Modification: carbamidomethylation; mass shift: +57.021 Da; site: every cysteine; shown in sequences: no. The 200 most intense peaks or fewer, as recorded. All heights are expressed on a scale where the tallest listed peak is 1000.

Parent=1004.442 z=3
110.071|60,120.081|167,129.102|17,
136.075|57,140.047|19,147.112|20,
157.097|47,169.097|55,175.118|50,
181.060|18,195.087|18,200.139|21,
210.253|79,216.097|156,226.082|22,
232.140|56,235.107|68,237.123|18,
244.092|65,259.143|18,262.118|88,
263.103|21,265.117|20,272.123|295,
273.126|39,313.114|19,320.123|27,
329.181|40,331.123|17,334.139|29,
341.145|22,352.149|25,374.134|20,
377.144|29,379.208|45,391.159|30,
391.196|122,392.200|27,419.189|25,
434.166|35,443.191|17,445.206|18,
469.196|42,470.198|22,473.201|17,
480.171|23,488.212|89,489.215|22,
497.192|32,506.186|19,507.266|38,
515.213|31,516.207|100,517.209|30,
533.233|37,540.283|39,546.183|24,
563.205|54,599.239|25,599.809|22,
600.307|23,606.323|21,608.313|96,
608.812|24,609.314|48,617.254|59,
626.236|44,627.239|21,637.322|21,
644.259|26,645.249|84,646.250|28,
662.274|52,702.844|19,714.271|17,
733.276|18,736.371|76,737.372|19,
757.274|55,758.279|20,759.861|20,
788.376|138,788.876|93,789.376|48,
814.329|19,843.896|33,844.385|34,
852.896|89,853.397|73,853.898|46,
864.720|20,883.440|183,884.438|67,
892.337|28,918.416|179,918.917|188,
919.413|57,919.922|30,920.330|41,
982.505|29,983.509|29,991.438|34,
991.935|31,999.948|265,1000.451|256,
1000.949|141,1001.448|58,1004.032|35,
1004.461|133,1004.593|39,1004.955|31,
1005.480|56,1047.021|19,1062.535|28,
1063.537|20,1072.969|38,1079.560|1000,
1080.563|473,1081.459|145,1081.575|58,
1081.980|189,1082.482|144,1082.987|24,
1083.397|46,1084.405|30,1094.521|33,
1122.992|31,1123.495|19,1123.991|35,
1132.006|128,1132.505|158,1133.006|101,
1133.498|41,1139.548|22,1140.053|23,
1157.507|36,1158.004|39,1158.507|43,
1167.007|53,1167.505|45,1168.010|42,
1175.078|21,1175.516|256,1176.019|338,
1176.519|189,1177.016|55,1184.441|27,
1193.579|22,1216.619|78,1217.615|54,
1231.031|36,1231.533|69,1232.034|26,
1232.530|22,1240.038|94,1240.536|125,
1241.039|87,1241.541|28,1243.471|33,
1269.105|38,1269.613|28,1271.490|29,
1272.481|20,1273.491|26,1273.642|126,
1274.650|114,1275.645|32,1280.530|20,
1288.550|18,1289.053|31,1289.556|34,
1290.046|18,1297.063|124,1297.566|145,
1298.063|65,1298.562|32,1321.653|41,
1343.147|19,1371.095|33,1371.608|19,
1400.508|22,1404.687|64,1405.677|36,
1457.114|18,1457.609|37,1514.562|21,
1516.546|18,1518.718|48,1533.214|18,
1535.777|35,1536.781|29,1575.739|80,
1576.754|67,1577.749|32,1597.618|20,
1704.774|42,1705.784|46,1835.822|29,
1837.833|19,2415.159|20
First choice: VGDFNESTYYMEGNMGHPVFQTQFGR
How sure: 99%
Also possible: none found
Chemical formula: C133H187N35O42S2; Bonds covered: 23 of 25; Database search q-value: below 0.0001; From protein: Beta-ureidopropionase (LOC116289666, A0A6P8HIQ9); Measured neutral mass: 3010.304 Da; Order taken from the database: V1-G2, T8-Y9
Labelled peaks:
m/z 175.118: y1
m/z 232.140: y2
m/z 379.208: y3
m/z 507.266: y4
m/z 608.313: y5
m/z 736.371: y6
m/z 883.440: y7
m/z 982.505: y8
m/z 1079.560: y9
m/z 540.283: y9^2
m/z 1216.619: y10
m/z 1273.642: y11
m/z 637.322: y11^2
m/z 1404.687: y12
m/z 702.844: y12^2
m/z 1518.718: y13
m/z 759.861: y13^2
m/z 1575.739: y14
m/z 788.376: y14^2
m/z 1704.774: y15
m/z 852.896: y15^2
m/z 1835.822: y16
m/z 918.416: y16^2
m/z 999.948: y17^2
m/z 1132.006: y19^2
m/z 1175.516: y20^2
m/z 1240.038: y21^2
m/z 1297.063: y22^2
m/z 157.097: b2
m/z 272.123: b3
m/z 419.189: b4
m/z 533.233: b5
m/z 662.274: b6
m/z 1062.535: y9-NH3
m/z 599.809: y10-H2O^2
m/z 843.896: y15-H2O^2
m/z 844.385: y15-NH3^2
m/z 991.438: y17-NH3^2
m/z 1072.969: y18-NH3^2
m/z 1122.992: y19-H2O^2
m/z 1167.007: y20-NH3^2
m/z 1231.031: y21-H2O^2
m/z 1231.533: y21-NH3^2
m/z 1288.550: y22-NH3^2
m/z 516.207: b5-NH3
m/z 644.259: b6-H2O
m/z 645.249: b6-NH3
m/z 129.102: a2
m/z 391.196: a4
m/z 195.087: int GH
m/z 216.097: int NE-CO
m/z 226.082: int NE-H2O
m/z 235.107: int DF-CO
m/z 237.123: int TY-CO
m/z 244.092: int NE
m/z 262.118: int FN
m/z 263.103: int DF
m/z 265.117: int TY
m/z 313.114: int NES-H2O
m/z 320.123: int GDF
m/z 331.123: int NES
m/z 334.139: int STY-H2O
m/z 352.149: int STY
m/z 377.144: int DFN
m/z 391.159: int FNE
m/z 434.166: int GDFN
m/z 506.186: int DFNE
m/z 515.213: int STYY
m/z 110.071: imm. H
m/z 120.081: imm. F
m/z 136.075: imm. Y
m/z 273.126: b3 iso1
m/z 392.200: a4 iso1
m/z 517.209: b5-NH3 iso1
m/z 600.307: y10-H2O^2 iso1
m/z 609.314: y5 iso1
m/z 646.250: b6-NH3 iso1
m/z 737.372: y6 iso1
m/z 788.876: y14^2 iso1
m/z 789.376: y14^2 iso2
m/z 853.397: y15^2 iso1
m/z 853.898: y15^2 iso2
m/z 884.438: y7 iso1
m/z 918.917: y16^2 iso1
m/z 919.413: y16^2 iso2
m/z 919.922: y16^2 iso3
m/z 983.509: y8 iso1
m/z 991.935: y17-NH3^2 iso1
m/z 1000.451: y17^2 iso1
m/z 1000.949: y17^2 iso2
m/z 1001.448: y17^2 iso3
m/z 1063.537: y9-NH3 iso1
m/z 1080.563: y9 iso1
m/z 1081.575: y9 iso2
m/z 1123.495: y19-H2O^2 iso1
m/z 1123.991: y19-H2O^2 iso2
m/z 1132.505: y19^2 iso1
m/z 1133.006: y19^2 iso2
m/z 1133.498: y19^2 iso3
m/z 1167.505: y20-NH3^2 iso1
m/z 1168.010: y20-NH3^2 iso2
m/z 1176.019: y20^2 iso1
m/z 1176.519: y20^2 iso2
m/z 1177.016: y20^2 iso3
m/z 1217.615: y10 iso1
m/z 1232.034: y21-NH3^2 iso1
m/z 1232.530: y21-NH3^2 iso2
m/z 1240.536: y21^2 iso1
m/z 1241.039: y21^2 iso2
m/z 1241.541: y21^2 iso3
m/z 1274.650: y11 iso1
m/z 1275.645: y11 iso2
m/z 1289.053: y22-NH3^2 iso1
m/z 1289.556: y22-NH3^2 iso2
m/z 1297.566: y22^2 iso1
m/z 1298.063: y22^2 iso2
m/z 1298.562: y22^2 iso3
m/z 1576.754: y14 iso1
m/z 1577.749: y14 iso2
m/z 1705.784: y15 iso1

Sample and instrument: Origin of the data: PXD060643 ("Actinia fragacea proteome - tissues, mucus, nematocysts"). The sample material stems from Actinia fragacea. Sample details: material: nematocysts; extract: SDT buffer protein extract, trypsin digest. Peptides were generated by digestion with trypsin. Instrument: Q Exactive HF.